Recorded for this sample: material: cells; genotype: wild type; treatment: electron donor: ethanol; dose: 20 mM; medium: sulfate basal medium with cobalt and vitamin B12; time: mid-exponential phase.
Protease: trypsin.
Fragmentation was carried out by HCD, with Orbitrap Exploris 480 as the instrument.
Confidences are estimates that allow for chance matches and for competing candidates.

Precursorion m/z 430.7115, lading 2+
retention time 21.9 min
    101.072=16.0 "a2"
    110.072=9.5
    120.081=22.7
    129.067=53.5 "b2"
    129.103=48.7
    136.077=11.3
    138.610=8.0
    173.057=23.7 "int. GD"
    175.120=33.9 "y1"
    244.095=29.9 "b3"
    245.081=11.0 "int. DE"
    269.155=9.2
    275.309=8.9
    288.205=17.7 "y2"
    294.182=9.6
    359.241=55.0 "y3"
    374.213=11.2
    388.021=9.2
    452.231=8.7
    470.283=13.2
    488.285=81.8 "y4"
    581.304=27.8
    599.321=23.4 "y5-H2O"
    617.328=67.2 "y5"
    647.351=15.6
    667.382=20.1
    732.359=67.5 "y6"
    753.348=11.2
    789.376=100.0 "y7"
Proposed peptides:
  AGDEEALR, near certain, 99%
Modified residues: none | Molecular formula: C34H57N11O15 | Theoretical neutral mass: 859.4036 Da | Mass error: +5.7 ppm | Bond coverage: 7 of 7 | Neutral mass: 859.408 Da | Order not shown by the fragments: none